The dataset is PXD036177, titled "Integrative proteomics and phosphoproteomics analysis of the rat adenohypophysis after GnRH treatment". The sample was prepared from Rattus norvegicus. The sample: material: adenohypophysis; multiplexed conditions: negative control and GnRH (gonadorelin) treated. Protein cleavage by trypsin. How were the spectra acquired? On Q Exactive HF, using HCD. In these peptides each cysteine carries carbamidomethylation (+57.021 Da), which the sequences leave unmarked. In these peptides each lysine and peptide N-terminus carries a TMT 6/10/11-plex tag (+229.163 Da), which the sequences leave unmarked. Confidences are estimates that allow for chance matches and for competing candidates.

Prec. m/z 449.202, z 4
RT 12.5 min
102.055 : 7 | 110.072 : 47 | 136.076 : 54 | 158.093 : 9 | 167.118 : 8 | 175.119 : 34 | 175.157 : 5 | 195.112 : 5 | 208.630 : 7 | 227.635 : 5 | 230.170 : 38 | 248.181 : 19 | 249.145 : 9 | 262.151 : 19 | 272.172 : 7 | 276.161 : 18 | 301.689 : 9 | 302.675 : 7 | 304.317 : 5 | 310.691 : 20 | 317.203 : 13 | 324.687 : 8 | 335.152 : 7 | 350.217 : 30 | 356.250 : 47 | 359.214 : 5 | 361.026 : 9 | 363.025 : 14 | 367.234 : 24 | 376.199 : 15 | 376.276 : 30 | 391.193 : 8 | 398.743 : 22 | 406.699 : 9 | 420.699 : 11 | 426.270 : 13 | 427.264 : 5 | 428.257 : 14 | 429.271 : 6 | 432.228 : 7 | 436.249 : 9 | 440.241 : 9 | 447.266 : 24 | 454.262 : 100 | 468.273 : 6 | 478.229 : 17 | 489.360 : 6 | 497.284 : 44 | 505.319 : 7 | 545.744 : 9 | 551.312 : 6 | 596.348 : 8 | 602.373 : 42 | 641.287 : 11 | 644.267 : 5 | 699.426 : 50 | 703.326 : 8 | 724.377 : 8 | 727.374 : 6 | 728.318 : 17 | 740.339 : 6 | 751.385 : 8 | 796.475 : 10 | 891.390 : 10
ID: M[+15.9949]MNGSHYSYSESR
Chance of being right: 0.55
Not ruled out: MM[+15.9949]NGSHYSYSESR (prob. 0.45)
Species: Rattus norvegicus
Assignments for the first candidate: [(102.055, "E immonium"), (110.072, "H immonium"), (136.076, "Y immonium"), (158.093, "y1-NH3"), (175.119, "y1"), (230.170, "intact tag"), (262.151, "y2"), (391.193, "y3"), (478.229, "y4"), (641.287, "y5"), (728.318, "y6"), (891.390, "y7")]
Probable second peptide in the scan: SHPPPPEK (3+), giving y1 376.276, b2 454.262, y2 505.319, b3 551.312, y3 602.373, y4 699.426, y5 796.475